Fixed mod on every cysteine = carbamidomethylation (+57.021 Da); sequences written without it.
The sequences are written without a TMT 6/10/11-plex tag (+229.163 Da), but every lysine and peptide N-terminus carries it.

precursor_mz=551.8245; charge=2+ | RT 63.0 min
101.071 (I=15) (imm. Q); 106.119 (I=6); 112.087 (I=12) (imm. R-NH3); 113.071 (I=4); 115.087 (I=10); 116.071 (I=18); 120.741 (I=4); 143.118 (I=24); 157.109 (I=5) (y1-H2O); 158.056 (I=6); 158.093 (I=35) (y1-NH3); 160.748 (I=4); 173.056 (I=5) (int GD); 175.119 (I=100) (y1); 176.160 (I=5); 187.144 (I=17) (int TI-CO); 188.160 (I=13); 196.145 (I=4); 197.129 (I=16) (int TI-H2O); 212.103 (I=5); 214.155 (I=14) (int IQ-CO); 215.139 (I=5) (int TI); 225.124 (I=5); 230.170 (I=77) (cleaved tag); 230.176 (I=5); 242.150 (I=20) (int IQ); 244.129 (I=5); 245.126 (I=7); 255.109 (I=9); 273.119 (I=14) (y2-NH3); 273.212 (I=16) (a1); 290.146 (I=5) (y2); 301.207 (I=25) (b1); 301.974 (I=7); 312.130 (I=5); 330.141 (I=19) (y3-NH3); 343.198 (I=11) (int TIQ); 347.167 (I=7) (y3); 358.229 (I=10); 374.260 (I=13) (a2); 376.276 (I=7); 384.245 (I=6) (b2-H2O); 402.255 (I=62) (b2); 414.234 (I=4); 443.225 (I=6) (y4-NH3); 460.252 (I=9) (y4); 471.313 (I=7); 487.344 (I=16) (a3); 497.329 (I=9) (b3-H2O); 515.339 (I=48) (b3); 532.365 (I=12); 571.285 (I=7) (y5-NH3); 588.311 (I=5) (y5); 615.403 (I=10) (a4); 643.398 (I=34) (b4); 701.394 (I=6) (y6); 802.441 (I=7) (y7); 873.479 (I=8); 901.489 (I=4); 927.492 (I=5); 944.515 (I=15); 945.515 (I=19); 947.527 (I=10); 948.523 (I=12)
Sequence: ATIQIGDR
Reliability: 0.70
Other contenders: ATIQLGDR (0.30)
These differ only by I and L, which have the same mass.
Neutral mass: 1101.634 Da

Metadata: The sample under study is from Drosophila melanogaster. iPOND (isolation of proteins on nascent DNA) coupled to TMT quantitative proteomics was used to identify replication fork-associated proteins in post-MZT Drosophila embryos and cultured S2 cells. EdU pulse-labelled samples were compared with thymidine chase controls across biological replicates multiplexed in one TMT experiment per system. The proteins had been digested by trypsin. How were the ions fragmented? By HCD.